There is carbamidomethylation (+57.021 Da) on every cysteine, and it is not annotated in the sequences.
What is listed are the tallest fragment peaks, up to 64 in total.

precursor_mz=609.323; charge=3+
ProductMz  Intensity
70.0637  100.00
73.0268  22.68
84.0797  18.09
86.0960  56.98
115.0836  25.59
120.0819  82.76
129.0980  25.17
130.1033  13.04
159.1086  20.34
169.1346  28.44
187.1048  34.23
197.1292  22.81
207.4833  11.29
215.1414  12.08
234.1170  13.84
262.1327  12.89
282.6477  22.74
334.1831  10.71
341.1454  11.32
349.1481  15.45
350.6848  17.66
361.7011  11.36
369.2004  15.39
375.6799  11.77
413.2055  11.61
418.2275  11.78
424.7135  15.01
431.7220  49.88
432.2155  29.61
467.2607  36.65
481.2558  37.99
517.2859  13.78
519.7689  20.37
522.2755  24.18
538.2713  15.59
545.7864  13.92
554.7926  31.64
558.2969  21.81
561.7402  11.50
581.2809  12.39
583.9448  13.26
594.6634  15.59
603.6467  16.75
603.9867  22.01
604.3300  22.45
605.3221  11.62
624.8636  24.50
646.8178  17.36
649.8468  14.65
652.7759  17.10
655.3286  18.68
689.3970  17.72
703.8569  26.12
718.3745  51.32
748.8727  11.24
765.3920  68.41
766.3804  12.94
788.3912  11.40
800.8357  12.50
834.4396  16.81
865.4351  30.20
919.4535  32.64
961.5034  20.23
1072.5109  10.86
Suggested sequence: GGTEHLGLPVFNSVAEAK
Probability correct: 0.90
Elemental formula: C81H128N22O26
Monoisotopic mass: 1824.9370 Da
Bond coverage: 7 of 17
Protein: Succinyl-CoA ligase [ADP-forming] subunit alpha-1 (L484_007391, W9QCM0)
Neutral mass: 1824.947 Da
Order taken from the database: G1-L8, A15-K18
Ion assignments:
m/z 70.0637: immonium P
m/z 84.0797: immonium K-NH3
m/z 86.0960: immonium L/I
m/z 120.0819: immonium F
m/z 169.1346: internal PV-CO
m/z 197.1292: internal PV
m/z 349.1481: internal FNS
m/z 350.6848: y7-H2O++
m/z 418.2275: y4
m/z 424.7135: y8-NH3++
m/z 431.7220: b9++
m/z 481.2558: b10++
m/z 522.2755: y10-H2O++
m/z 545.7864: b11-H2O++
m/z 554.7926: b11++
m/z 603.6467: precursor-NH3+++
m/z 603.9867: precursor-NH3+++ isotope
m/z 604.3300: y6
m/z 646.8178: b13-NH3++
m/z 655.3286: b13++
m/z 718.3745: y7
m/z 765.3920: b8
m/z 865.4351: y8
m/z 961.5034: b10

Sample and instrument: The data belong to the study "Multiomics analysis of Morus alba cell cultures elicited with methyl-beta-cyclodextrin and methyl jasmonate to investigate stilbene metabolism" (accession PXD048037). The sample analysed here came from Morus alba. Experimental condition: material: suspension culture cells; extract: total protein, phenol extraction, tryptic digest. Protease for the digest: trypsin. Acquisition details: instrument 6550 iFunnel Q-TOF LC/MS, fragmentation CID.